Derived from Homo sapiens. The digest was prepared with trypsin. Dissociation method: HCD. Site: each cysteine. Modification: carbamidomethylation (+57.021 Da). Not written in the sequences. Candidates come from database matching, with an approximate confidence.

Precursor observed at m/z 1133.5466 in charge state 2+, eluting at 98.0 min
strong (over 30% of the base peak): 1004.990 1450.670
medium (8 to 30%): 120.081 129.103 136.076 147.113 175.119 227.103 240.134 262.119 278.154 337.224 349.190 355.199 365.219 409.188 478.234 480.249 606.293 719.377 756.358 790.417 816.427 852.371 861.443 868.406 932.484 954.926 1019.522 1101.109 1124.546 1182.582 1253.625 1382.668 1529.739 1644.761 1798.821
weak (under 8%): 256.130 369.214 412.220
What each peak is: 147.113: y1+ +K, 278.154: y2+ +M, 349.190: y3+ +A, 478.234: y4+ +E, 606.293: y5+ +Q, 719.377: y6+ +L, 790.417: y7+ +A, 861.443: y8+ +A, 932.484: y9+ +A, 1019.522: y10+ +S, 1182.582: y11+ +Y, 1253.625: y12+ +A, 1382.668: y13+ +E, 1529.739: y14+ +F, 1644.761: y15+ +D, 1004.990: y19++, 355.199: b3+ +EKP, 412.220: b4+ +G, 129.103: y1-H2O+, 756.358: y14-H2O++, 240.134: b2-H2O+, 1124.546: prec-H2O++, 365.219: int PGPL, 480.249: int PGPLD, 120.081: Imm-F, 136.076: Imm-Y
Potential peptides:
1. EKPGPLDFEAYSAAALQEAMK [0.90]
PTMs: none
Formula: C101H156N24O33S
Precursor mass error: -8.9 ppm
Intensity explained: 71%
Cleavages seen: 18 of 20
Neutral mass: 2265.079 Da
Residues whose order the peaks leave open: E1-K2, P5-L6